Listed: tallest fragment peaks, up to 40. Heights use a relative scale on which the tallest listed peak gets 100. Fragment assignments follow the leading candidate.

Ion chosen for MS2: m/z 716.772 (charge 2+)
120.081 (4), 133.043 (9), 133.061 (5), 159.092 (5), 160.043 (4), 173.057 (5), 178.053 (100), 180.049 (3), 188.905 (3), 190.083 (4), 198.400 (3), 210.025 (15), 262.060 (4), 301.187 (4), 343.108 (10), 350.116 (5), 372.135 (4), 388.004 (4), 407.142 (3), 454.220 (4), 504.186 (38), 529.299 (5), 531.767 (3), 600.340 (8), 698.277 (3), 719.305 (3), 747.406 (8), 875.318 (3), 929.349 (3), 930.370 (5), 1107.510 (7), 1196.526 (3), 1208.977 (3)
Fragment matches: [(133.061, "y1 +N"), (190.083, "y2 +G"), (350.116, "y3 +C(cam)"), (407.142, "y4 +G"), (504.186, "y5 +P"), (875.318, "y8 +C(cam)PN"), (929.349, "b8"), (173.057, "y2-17"), (372.135, "int. C(cam)PN"), (133.043, "Imm-C(cam)"), (159.092, "Imm-W")]
Plausible peptides:
1. AGDWQC(cam)PNPGC(cam)GN, high, 99%
PTMs: carbamidomethylation on C6 and carbamidomethylation on C11; Chemical formula: C57H81N19O21S2; Theoretical neutral mass: 1431.5296 Da; Intensity explained: 29%; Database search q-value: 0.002; From protein: RNA-binding protein EWS (EWSR1, Q01844); Position in protein: 519-531; Neutral mass: 1431.529 Da; Residues whose order the peaks leave open: A1-Q5, C6-N8

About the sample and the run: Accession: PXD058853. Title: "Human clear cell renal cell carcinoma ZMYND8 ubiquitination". Material from Homo sapiens was analysed. Recorded for this sample: strain: HEK293T; material: cell lysate immunoprecipitate; genotype: overexpression of tagged ZMYND8, ubiquitin and SPOP. Protease for the digest: trypsin. Acquired on LTQ Orbitrap Elite. The peak lists were processed by MaxQuant, which moves fragments of known charge to their 1+ m/z.